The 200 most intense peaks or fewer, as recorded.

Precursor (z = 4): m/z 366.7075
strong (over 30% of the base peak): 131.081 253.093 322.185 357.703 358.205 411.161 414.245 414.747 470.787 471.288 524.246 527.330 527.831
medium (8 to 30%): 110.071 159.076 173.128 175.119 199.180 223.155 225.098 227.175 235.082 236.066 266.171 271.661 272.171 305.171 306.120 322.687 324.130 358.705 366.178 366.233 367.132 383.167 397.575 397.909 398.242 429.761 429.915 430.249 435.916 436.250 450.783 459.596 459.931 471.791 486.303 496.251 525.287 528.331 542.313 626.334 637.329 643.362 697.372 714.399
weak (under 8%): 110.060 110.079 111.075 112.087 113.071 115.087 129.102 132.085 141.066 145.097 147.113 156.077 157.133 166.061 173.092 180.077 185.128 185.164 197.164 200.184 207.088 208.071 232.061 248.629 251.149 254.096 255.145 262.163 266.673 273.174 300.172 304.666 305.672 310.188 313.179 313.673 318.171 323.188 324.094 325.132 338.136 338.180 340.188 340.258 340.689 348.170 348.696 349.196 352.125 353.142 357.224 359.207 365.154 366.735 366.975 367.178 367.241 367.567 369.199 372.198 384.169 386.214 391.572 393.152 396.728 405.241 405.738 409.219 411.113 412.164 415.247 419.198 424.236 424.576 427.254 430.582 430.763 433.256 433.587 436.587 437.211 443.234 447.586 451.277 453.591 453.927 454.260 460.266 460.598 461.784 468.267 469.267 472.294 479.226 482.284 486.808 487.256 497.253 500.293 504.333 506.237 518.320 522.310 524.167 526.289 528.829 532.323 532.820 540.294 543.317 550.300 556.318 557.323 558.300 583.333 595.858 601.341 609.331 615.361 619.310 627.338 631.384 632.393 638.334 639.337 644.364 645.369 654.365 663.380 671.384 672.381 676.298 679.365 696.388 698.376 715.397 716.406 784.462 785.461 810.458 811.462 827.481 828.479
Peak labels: 110.07 (imm. H) | 111.08 (imm. H isotope) | 112.09 (imm. R-NH3) | 131.08 (a(2)) | 132.09 (a(2) isotope) | 141.07 (b(2)-H2O) | 145.10 (AT-CO internal) | 157.13 (IA-CO internal) | 159.08 (b(2)) | 173.09 (AT internal) | 175.12 (y(1)) | 185.13 (IA internal) | 199.18 (II-CO internal) | 200.18 (II-CO internal isotope) | 223.16 (HI-CO internal) | 225.10 (DH-CO internal) | 227.18 (II internal) | 251.15 (HI internal) | 253.09 (DH internal) | 254.10 (DH internal isotope) | 255.15 (y(2)-NH3) | 271.66 (y(5)++) | 272.17 (y(2)) | 273.17 (y(2) isotope) | 313.18 (y(6)-H2O++) | 313.67 (y(6)-NH3++) | 322.19 (y(6)++) | 322.69 (y(6)++ isotope) | 323.19 (y(6)++ 2nd isotope) | 324.13 (ADH internal) | 325.13 (ADH internal isotope) | 340.26 (III internal) | 348.70 (y(7)-H2O++) | 349.20 (y(7)-H2O++ isotope) | 357.70 (y(7)++) | 358.21 (y(7)++ isotope) | 358.71 (y(7)++ 2nd isotope) | 359.21 (y(7)++ 3rd isotope) | 366.18 (DHI internal) | 372.20 (TGGR internal) | 383.17 (a(4)) | 384.17 (a(4) isotope) | 393.15 (b(4)-H2O) | 397.58 (y(11)+++) | 397.91 (y(11)+++ isotope) | 398.24 (y(11)+++ 2nd isotope) | 405.24 (y(8)-H2O++) | 405.74 (y(8)-H2O++ isotope) | 411.16 (b(4)) | 412.16 (b(4) isotope) | 414.25 (y(8)++) | 414.75 (y(8)++ isotope) | 415.25 (y(8)++ 2nd isotope) | 435.92 (y(12)+++) | 436.25 (y(12)+++ isotope) | 436.59 (y(12)+++ 2nd isotope) | 437.21 (ADHI internal) | 459.60 (y(13)+++) | 459.93 (y(13)+++ isotope) | 460.27 (y(13)+++ 2nd isotope) | 460.60 (y(13)+++ 3rd isotope) | 461.78 (y(9)-H2O++) | 468.27 (y(4)-NH3) | 469.27 (y(4)-NH3 isotope) | 470.79 (y(9)++) | 471.29 (y(9)++ isotope) | 471.79 (y(9)++ 2nd isotope) | 472.29 (y(9)++ 3rd isotope) | 496.25 (a(5)) | 497.25 (a(5) isotope) | 506.24 (b(5)-H2O) | 518.32 (y(10)-H2O++) | 524.25 (b(5)) | 525.29 (y(5)-NH3) | 526.29 (y(5)-NH3 isotope) | 527.33 (y(10)++) | 527.83 (y(10)++ isotope) | 528.33 (y(10)++ 2nd isotope) | 528.83 (y(10)++ 3rd isotope) | 542.31 (y(5)) | 543.32 (y(5) isotope) | 595.86 (y(11)++) | 609.33 (a(6)) | 626.33 (y(6)-NH3) | 627.34 (y(6)-NH3 isotope) | 637.33 (b(6)) | 638.33 (b(6) isotope) | 639.34 (b(6) 2nd isotope) | 643.36 (y(6)) | 644.36 (y(6) isotope) | 645.37 (y(6) 2nd isotope) | 696.39 (y(7)-H2O) | 697.37 (y(7)-NH3) | 698.38 (y(7)-NH3 isotope) | 714.40 (y(7)) | 715.40 (y(7) isotope) | 716.41 (y(7) 2nd isotope) | 810.46 (y(8)-NH3) | 811.46 (y(8)-NH3 isotope) | 827.48 (y(8)) | 828.48 (y(8) isotope)
Putative IDs:
1) SADHIIIATGGRPR (99%)
Modifications: none
Elemental formula: C62H106N22O19
Monoisotopic mass: 1462.8005 Da
Protein match: Thioredoxin reductase 2, mitochondrial (TXNRD2, Q9NNW7)
Protein's organism: Homo sapiens
Measured neutral mass: 1462.801 Da
Residues the ladder does not order: G10-R12

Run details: The biological source of the sample is Homo sapiens. Which fragmentation method? HCD.